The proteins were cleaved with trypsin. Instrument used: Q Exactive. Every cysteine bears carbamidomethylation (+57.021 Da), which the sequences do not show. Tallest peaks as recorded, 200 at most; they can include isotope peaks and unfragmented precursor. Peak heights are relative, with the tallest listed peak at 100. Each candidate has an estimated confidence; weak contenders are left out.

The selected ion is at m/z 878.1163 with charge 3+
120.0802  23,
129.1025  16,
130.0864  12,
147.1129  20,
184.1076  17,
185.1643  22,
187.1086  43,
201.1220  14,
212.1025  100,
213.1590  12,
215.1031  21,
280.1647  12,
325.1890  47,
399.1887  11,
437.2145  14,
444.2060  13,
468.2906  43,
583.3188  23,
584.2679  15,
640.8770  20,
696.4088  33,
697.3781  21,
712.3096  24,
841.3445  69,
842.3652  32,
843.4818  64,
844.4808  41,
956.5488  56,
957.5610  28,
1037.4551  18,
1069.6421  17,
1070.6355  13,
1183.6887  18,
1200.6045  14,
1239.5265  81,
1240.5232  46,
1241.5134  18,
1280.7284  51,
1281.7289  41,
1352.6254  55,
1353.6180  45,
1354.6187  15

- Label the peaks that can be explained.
  120.08 [Imm-F] | 129.10 [y1-18] | 130.09 [y1-17] | 147.11 [y1] | 184.11 [internal-PN-28] | 187.11 [a2] | 212.10 [internal-PN] | 215.10 [b2] | 325.19 [internal-LPN] | 399.19 [internal-PVSD] | 437.21 [internal-LDHA] | 444.21 [b4] | 468.29 [y4] | 583.32 [y5] | 640.88 [y11^2+] | 696.41 [y6] | 712.31 [b6] | 841.34 [b7] | 843.48 [y7] | 844.48 [y7 M+1] | 956.55 [y8] | 1037.46 [b9] | 1069.64 [y9] | 1183.69 [y10] | 1200.60 [y21-18^2+] | 1239.53 [b11] | 1240.52 [b11 M+1] | 1280.73 [y11] | 1281.73 [y11 M+1] | 1352.63 [b12] | 1353.62 [b12 M+1] | 1354.62 [b12 M+2]

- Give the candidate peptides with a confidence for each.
  DVQTMHEPVSDLPNLLFLDHALK
Confidence: near certain
Other candidates: n/a

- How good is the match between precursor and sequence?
  Calc. m/z 878.1195, error -3.6 ppm.

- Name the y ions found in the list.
  y1, y4, y5, y6, y7, y8, y9, y10 and y11.